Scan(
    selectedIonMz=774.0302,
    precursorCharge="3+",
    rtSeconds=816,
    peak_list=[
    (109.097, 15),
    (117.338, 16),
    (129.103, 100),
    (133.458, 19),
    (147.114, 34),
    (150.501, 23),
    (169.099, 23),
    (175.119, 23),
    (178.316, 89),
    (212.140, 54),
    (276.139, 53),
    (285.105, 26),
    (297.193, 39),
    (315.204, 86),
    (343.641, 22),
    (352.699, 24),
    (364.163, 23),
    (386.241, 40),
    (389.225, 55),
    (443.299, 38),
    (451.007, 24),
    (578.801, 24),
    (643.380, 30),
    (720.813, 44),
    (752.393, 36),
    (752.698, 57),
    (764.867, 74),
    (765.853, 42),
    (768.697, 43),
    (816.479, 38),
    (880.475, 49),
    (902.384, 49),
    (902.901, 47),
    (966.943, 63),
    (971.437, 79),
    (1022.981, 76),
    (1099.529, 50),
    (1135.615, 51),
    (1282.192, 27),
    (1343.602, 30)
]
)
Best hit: KM(ox)KLPEHPEGGEPEDDEAPAK
Est. probability: 90%
Runners-up: -
PTMs: oxidation on M2
Share of listed intensity explained: 50%
Cleavages seen: 7 of 20
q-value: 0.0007
Protein match: Cell growth-regulating nucleolar protein (LYAR, Q9NX58)
Position in protein: 286-306
Order not fixed by the main ion series: K1-M2, K3-L4, P5-H7, P8-E12, P13-E17, P19-A20
Explained peaks: y1 (147.114) | y3 (315.204) | y4 (386.241) | y9 (971.437) | y14++ (720.813) | y17++ (902.384) | y19++ (1022.981) | b2 (276.139) | b7 (880.475) | y1-H2O (129.103) | y3-H2O (297.193) | b2-CH4SO (212.140) | b7-CH4SO (816.479) | precursor-CH4SO+++ (752.698) | internal PEH (364.163) | internal M(ox)KL (389.225)

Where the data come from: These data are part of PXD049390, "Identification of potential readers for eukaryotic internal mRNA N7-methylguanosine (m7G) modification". The sample analysed here came from Homo sapiens. The sample: strain: HepG2; material: cell lysate; extract: biotinylated RNA probe streptavidin pull-down; fraction: gel band 05. Proteins were subjected to digestion with trypsin. Mass spectrometer: Orbitrap Fusion Lumos.